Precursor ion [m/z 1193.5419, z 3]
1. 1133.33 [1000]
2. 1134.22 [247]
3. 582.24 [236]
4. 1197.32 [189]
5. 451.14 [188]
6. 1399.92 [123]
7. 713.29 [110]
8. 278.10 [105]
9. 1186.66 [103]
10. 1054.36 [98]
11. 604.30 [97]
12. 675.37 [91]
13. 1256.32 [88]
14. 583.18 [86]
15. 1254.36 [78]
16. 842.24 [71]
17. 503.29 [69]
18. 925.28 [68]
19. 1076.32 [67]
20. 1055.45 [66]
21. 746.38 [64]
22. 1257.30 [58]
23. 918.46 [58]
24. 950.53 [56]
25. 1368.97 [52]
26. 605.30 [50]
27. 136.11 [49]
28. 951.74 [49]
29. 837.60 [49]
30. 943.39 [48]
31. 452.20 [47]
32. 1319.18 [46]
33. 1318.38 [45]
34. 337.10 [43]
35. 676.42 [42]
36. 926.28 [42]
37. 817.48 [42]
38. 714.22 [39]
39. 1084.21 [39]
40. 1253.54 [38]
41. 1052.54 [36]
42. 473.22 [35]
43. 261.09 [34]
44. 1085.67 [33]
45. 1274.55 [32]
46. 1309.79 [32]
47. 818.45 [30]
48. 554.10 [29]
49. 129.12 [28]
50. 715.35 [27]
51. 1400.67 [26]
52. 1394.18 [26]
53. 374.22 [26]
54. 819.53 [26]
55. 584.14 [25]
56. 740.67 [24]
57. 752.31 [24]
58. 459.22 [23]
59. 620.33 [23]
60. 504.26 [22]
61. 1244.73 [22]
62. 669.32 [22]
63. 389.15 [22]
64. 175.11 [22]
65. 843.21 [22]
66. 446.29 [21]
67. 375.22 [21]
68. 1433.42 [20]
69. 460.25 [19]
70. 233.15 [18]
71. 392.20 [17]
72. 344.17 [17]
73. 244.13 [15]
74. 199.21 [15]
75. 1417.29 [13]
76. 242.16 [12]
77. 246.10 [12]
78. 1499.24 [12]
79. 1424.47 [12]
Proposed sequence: [Carbamyl]-MYNMMETELKPPGPQQASGGGGGGGNATAAATGGNQK
Certainty: good, 85%
Precursor mass error: +1.5 ppm
Share of listed intensity explained: 39%
Bonds covered: 14 of 36
Organism: Mus musculus
Measured neutral mass: 3577.604 Da
Residues whose order the peaks leave open: Y2-T7, P11-G22, G23-A27, N35-K37
Fragment assignments: 129.12 y1-18 | 136.11 imm Y | 175.11 b1 | 389.15 y3 | 446.29 y4 | 503.29 y5 | 504.26 y5 M+1 | 604.30 y6 | 605.30 y6 M+1 | 675.37 y7 | 676.42 y7 M+1 | 746.38 y8 | 817.48 y9 | 918.46 y10 | 1133.33 y27^2 | 1197.32 y28^2 | 1253.54 y29^2 | 1274.55 y15 | 1318.38 y30^2

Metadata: Derived from Mus musculus. Sample details: strain: TX1072 female embryonic stem cell line or derived clone; material: embryonic stem cell nuclear extract; extract: anti-FLAG immunoprecipitation, on-bead digest. The digesting enzyme was trypsin. MS2 spectra: HCD, acquired on Orbitrap Fusion. The fragment scans are low resolution (about ±0.5 m/z).